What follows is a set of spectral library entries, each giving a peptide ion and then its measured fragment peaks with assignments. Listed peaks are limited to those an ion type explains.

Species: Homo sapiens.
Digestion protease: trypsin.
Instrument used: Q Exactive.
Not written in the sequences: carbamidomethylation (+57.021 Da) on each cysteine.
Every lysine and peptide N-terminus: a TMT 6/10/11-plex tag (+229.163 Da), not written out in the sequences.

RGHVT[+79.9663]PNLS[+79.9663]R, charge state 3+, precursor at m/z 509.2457
	(110.071 439) immonium H
	(112.087 165) immonium R-17
	(158.092 136) y(1)-17
	(175.119 231) y(1)
	(212.103 88) internal-PN
	(230.170 136) cleaved tag
	(282.166 241) b(3)-17^2
	(284.663 124) y(5)-98^2
	(290.679 283) b(3)^2
	(340.214 95) b(4)^2
	(357.224 122) y(3)-98
	(381.732 774) b(5)-98^2
	(386.271 90) b(1)
	(426.266 122) b(2)-17
	(443.291 112) b(2)
	(471.267 227) y(4)-98
	(487.278 132) b(7)-98^2
	(552.358 130) a(3)
	(563.325 365) b(3)-17
	(568.319 999) y(5)-98
	(580.351 156) b(3)
Conf.: near certain, 99%

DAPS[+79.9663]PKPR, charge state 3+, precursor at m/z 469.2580
	(112.087 223) immonium R-17
	(158.092 218) y(1)-17
	(175.119 579) y(1)
	(230.170 999) cleaved tag
	(255.144 353) y(2)-17
	(272.171 334) y(2)
	(345.196 671) b(1)
	(363.744 674) y(4)^2
	(388.238 263) a(2)
	(398.254 159) y(5)-98^2
	(416.233 552) b(2)
	(436.598 834) p-98^3
	(482.300 168) y(7)-98^2
	(518.812 425) b(6)-98^2
	(582.307 246) b(4)-98
Conf.: near certain, 99%

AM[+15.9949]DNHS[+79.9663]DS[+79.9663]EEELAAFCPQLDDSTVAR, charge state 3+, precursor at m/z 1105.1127
	(110.071 249) immonium H
	(120.080 219) immonium F
	(175.118 452) y(1)
	(226.118 212) internal-PQ
	(230.169 602) cleaved tag
	(499.268 500) b(3)-64
	(499.713 253) b(7)-98^2
	(533.303 999) y(5)
	(563.267 291) b(3)
	(583.211 216) b(8)-98^2
	(613.313 274) b(4)-64
	(647.732 208) b(9)-98^2
	(648.330 568) y(6)
	(712.254 320) b(10)-98^2
	(763.357 237) y(7)
	(776.775 235) b(11)-98^2
	(777.278 315) b(11)-98^2+i
	(814.370 261) b(5)
	(876.439 199) y(8)
	(1101.550 897) y(10)
	(1261.584 379) y(11)
	(1408.652 275) y(12)
	(1479.696 217) y(13)
	(1480.687 306) y(13)+i
Conf.: near certain, 99%

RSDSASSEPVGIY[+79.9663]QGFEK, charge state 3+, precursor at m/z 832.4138
	(120.081 145) immonium F
	(169.133 368) internal-PV-28
	(197.128 164) internal-PV
	(216.042 689) immonium Y(ph)
	(230.170 999) cleaved tag
	(254.149 263) internal-PVG
	(294.668 227) b(3)^2
	(372.095 150) internal-Y[+79.9663]Q
	(376.275 814) y(1)
	(414.142 173) internal-GIY[+79.9663]
	(417.218 128) b(6)^2
	(460.734 184) b(7)^2
	(487.308 115) y(2)-18
	(505.317 605) y(2)
	(525.256 666) b(8)^2
	(571.302 134) b(3)-17
	(573.782 740) b(9)^2
	(588.329 332) b(3)
	(623.316 153) b(10)^2
	(651.826 297) b(11)^2
	(652.387 306) y(3)
	(709.407 918) y(4)
	(820.438 295) y(5)-17
	(837.466 204) y(5)
	(1021.509 522) a(8)
	(1032.479 161) b(8)-17
	(1049.503 531) b(8)
	(1080.492 211) y(6)
	(1302.647 190) b(11)
Conf.: near certain, 99%